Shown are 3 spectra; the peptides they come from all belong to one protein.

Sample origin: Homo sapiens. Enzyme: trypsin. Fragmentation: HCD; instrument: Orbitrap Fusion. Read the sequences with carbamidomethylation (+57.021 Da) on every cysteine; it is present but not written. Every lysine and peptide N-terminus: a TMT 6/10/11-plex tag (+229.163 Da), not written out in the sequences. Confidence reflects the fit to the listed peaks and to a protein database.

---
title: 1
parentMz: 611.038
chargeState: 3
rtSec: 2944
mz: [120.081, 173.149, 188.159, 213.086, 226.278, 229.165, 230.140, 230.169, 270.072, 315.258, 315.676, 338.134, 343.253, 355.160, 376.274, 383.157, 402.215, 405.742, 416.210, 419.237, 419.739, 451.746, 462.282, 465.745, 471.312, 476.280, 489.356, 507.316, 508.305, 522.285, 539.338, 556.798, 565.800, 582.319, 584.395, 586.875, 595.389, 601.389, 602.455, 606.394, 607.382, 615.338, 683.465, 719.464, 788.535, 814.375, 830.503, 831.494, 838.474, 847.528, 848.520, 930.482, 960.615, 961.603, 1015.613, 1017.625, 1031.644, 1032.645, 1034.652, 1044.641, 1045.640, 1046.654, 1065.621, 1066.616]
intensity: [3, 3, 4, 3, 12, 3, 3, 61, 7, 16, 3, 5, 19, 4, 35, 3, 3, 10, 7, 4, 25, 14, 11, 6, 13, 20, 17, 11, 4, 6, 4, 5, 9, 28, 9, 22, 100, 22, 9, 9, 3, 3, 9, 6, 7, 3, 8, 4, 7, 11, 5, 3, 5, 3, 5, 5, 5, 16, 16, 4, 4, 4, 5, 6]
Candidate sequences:
1. ERDSNVLSVIIK [confident]
Fragment ions:
230.169 → intact tag
315.676 → b3(2+)
376.274 → y1
416.210 → b5(2+)
465.745 → b6(2+)
489.356 → y2
522.285 → b7(2+)
556.798 → b8-H2O(2+)
565.800 → b8(2+)
601.389 → y9(2+)
615.338 → b9(2+)
788.535 → y5
814.375 → b5-NH3
930.482 → b6

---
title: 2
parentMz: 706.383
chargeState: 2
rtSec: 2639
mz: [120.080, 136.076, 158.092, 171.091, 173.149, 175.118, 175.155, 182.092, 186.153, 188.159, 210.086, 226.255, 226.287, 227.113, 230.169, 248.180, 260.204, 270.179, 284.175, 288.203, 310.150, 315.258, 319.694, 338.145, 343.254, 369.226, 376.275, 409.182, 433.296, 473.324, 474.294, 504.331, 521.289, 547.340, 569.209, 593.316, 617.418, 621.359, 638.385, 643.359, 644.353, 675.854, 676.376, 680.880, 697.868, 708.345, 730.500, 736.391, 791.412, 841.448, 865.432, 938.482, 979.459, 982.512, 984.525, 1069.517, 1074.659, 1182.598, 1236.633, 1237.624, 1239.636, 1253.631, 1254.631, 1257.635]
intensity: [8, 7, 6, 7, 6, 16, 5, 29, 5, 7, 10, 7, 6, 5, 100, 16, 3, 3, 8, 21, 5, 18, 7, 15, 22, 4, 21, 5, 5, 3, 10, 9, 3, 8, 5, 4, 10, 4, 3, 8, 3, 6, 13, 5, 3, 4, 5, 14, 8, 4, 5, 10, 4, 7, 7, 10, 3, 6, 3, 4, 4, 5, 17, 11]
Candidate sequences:
1. LMFDENGK [confident]
Fragment ions:
120.080 → immonium F
230.169 → intact tag
315.258 → a1
343.254 → b1
376.275 → y1
433.296 → y2
474.294 → b2
547.340 → y3
621.359 → b3
676.376 → y4
697.868 → parent-NH3(2+)
736.391 → b4
791.412 → y5
865.432 → b5
938.482 → y6
1069.517 → y7

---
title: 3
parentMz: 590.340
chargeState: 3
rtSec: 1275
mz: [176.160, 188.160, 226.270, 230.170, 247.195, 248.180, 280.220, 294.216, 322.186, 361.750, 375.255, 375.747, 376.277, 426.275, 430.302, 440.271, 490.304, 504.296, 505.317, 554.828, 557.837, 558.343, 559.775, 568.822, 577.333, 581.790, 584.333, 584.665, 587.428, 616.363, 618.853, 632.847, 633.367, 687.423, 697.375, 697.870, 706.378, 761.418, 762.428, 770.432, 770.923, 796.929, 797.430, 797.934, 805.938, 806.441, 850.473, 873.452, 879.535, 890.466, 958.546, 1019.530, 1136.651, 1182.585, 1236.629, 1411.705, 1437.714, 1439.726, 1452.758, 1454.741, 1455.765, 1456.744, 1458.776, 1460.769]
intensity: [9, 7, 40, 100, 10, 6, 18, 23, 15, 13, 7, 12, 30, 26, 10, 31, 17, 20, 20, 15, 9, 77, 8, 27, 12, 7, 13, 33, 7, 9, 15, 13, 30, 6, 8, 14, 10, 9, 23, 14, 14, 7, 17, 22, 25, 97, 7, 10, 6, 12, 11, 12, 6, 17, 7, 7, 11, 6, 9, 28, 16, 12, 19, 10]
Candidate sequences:
1. KYEQEQEK [confident]
Fragment ions:
230.170 → intact tag
294.216 → b1(2+)
375.747 → b2(2+)
376.277 → y1
440.271 → b3(2+)
504.296 → b4(2+)
505.317 → y2
568.822 → b5(2+)
584.333 → parent-H2O(3+)
584.665 → parent-NH3(3+)
587.428 → b1
632.847 → b6(2+)
633.367 → y3
697.375 → b7(2+)
697.870 → b7(2+) 13C
762.428 → y4
873.452 → y5-NH3
879.535 → b3
890.466 → y5
1019.530 → y6
1136.651 → b5
1182.585 → y7

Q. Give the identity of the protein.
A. Translation initiation factor IF-2, mitochondrial (MTIF2, P46199).

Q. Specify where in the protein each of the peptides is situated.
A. LMFDENGK (398-405), KYEQEQEK (448-455), ERDSNVLSVIIK (510-521).

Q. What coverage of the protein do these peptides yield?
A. A total of 28 of 727 residues (4%).